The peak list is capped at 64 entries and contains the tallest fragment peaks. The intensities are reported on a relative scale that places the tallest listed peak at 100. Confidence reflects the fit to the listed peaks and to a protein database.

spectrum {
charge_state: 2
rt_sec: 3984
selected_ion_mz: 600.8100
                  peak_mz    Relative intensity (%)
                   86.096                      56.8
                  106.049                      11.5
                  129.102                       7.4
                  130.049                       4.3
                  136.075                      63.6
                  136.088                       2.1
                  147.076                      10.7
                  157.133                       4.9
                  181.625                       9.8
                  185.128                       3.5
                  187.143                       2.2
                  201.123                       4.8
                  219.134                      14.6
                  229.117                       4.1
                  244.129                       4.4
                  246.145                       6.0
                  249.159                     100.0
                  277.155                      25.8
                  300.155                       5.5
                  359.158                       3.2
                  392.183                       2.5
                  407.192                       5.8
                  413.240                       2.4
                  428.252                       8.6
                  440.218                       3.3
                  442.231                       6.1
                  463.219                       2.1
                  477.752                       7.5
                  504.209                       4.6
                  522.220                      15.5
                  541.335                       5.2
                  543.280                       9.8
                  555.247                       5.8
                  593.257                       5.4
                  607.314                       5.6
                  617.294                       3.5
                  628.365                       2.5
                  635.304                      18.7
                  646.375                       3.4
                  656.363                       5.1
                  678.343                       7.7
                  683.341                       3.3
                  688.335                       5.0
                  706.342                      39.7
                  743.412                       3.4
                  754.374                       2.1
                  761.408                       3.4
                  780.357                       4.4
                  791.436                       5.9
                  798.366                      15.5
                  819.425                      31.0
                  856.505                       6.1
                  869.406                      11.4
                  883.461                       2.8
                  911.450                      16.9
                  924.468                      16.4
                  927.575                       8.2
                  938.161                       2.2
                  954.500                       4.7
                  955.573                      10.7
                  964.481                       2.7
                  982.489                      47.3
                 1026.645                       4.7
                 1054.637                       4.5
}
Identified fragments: Imm-L/I = 86.096 | y1 = 106.049 | Imm-Y = 136.075 | internal-IA-CO = 157.133 | internal-IA = 185.128 | y2-H2O = 201.123 | y2 = 219.134 | internal-DI = 229.117 | internal-DK = 244.129 | a2 = 249.159 | b2 = 277.155 | internal-DIA = 300.155 | internal-DKD = 359.158 | internal-IYD = 392.183 | internal-YDK = 407.192 | internal-DIAI = 413.240 | internal-KDIA = 428.252 | b3 = 440.218 | internal-YDKD = 522.220 | b4 = 555.247 | y6-H2O = 628.365 | y6 = 646.375 | b5 = 683.341 | y7 = 761.408 | b6-H2O = 780.357 | b6 = 798.366 | a7 = 883.461 | b7 = 911.450 | y8 = 924.468 | a8 = 954.500 | b8-H2O = 964.481 | b8 = 982.489
Peptide candidates:
1) YIYDKDIAIS	confident, 99%
Chemical formula: C56H85N11O18 | Mass error: -1.6 ppm | Cleavage: one end was not made by the enzyme

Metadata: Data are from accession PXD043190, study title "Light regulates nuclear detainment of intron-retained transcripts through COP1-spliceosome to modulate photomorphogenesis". The material is from Arabidopsis thaliana. Sample conditions: genotype: DCS1 overexpression (YFP tag); treatment: immunoprecipitation bait DCS1 (YFP tag). The protease used was trypsin. The peptide ions were fragmented by HCD; the mass spectrometer was Orbitrap Fusion.